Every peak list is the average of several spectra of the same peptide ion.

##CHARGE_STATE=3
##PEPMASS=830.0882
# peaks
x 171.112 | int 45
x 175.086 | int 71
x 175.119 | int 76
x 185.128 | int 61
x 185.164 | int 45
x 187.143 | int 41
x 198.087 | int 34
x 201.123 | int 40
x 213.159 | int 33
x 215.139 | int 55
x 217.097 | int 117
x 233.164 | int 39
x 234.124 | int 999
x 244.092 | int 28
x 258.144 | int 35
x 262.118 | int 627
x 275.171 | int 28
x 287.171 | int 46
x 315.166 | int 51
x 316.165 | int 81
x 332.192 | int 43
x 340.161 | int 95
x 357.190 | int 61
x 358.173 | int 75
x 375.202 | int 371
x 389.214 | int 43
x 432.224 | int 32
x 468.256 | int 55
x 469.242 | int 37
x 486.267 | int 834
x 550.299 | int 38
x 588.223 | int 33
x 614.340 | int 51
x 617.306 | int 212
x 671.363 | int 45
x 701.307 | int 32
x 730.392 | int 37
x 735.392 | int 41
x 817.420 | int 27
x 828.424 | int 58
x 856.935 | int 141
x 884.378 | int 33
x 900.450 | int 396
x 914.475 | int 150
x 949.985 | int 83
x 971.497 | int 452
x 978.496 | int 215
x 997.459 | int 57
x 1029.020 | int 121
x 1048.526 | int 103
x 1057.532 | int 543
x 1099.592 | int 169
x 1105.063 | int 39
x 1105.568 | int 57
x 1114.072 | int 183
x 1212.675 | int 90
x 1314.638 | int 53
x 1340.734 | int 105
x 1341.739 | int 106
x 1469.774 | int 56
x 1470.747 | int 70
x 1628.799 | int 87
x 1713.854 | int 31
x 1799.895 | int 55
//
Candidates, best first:
- NFIGTGVSGGEEGALKGPSIMPGGQK | confident, 99%
Elemental formula: C107H174N30O36S
Theoretical neutral mass: 2487.2428 Da
Bond coverage: 21 of 25
Source protein: 6-phosphogluconate dehydrogenase, decarboxylating (gnd, P00350)
Location: 121-146
Fragment annotation:
y2 275.171
y3 332.192
y4 389.214
y5 486.267
y6 617.306
y7 730.392
y8 817.420
y9 914.475
y10 971.497
y11 1099.592
y11^2 550.299
y12 1212.675
y14 1340.734
y15 1469.774
y15^2 735.392
y17^2 828.424
y18^2 856.935
y19 1799.895
y19^2 900.450
y20^2 949.985
y21^2 978.496
y22^2 1029.020
y23^2 1057.532
y24^2 1114.072
b2 262.118
b3 375.202
b4 432.224
y2-NH3 258.144
y3-NH3 315.166
y5-NH3 469.242
y23-H2O^2 1048.526
y24-H2O^2 1105.063
y24-NH3^2 1105.568
b3-H2O 357.190
b3-NH3 358.173
a2 234.124
internal IG 171.112
internal AL 185.128
internal SI 201.123
internal GGE 244.092
internal PGGQ 340.161
y14 iso1 1341.739

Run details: Organism: Escherichia coli. MS/MS fragmentation: HCD.